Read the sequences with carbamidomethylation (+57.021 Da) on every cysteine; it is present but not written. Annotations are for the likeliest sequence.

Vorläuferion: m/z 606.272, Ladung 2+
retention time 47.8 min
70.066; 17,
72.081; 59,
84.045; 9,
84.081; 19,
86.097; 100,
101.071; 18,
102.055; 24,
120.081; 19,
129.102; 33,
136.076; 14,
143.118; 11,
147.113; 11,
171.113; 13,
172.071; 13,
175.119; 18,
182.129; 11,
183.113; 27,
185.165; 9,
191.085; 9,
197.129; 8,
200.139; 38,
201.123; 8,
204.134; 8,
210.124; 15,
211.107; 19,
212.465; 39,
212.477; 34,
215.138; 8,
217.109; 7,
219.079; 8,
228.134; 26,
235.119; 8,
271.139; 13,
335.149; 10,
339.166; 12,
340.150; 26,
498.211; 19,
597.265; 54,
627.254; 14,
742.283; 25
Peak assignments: 86.097 -> immonium L/I, 72.081 -> immonium V, 597.265 -> p-H2O++, 200.139 -> a2, 228.134 -> b2, 340.150 -> b3-NH3, 742.283 -> y5, 102.055 -> immonium E, 498.211 -> y3, 211.107 -> b2-NH3, 101.071 -> a1, 175.119 -> y1, 210.124 -> b2-H2O, 627.254 -> y4, 136.076 -> immonium Y, 339.166 -> b3-H2O, 335.149 -> y2, 84.045 -> immonium E-H2O
Potential peptides:
  QVEIDEYCR (0.99)
Modified residues: only the fixed ones
Monoisotopic mass: 1210.5288 Da
Matched intensity: 60%
Bond coverage: 6 of 8
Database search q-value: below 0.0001
Order not fixed by the main ion series: Q1-V2, E3-I4

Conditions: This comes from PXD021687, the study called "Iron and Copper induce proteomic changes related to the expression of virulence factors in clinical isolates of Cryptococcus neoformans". The sample was taken from Cryptococcus neoformans VNI. Conditions of this sample: strain: clinical isolate 2807 (VNI); material: cytoplasmic protein extract of yeast cells; medium: minimal medium. The enzyme used for digestion was trypsin. The instrument in this experiment was Q Exactive HF.